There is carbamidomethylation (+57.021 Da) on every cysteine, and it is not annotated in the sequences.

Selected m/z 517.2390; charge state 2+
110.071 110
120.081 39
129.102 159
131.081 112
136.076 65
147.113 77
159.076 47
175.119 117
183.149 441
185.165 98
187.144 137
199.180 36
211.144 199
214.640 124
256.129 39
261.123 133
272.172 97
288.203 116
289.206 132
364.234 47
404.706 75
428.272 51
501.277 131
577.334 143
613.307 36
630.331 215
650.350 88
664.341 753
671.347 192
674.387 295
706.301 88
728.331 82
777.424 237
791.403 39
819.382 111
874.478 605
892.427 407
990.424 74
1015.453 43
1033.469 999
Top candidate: (+26)-DFDSDRPR - fairly confident
Theoretical neutral mass: 1032.4625 Da
Bonds covered: 5 of 7
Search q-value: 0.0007
Observed mass: 1032.463 Da
Fragment annotation: imm F = 120.081; y1 = 175.119; a2 = 261.123; y2 = 272.172; y3 = 428.272; y5-NH3 = 613.307; y5 = 630.331; y6-NH3 = 728.331; y7 = 892.427; precursor = 1033.469

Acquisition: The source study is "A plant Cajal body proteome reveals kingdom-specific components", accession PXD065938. Taxonomy: Nicotiana benthamiana. Conditions of this sample: material: leaf nuclear fractions and isolated Cajal bodies; extract: fluorescence-activated sorted nuclei and particles, crosslink reversed; method: label-free, Orbitrap Exploris 480, top20 HCD; pooled peak list. Enzymatic digestion was performed using trypsin. Peaks come from MaxQuant's processed lists, in which most multiply charged fragments are given as 1+.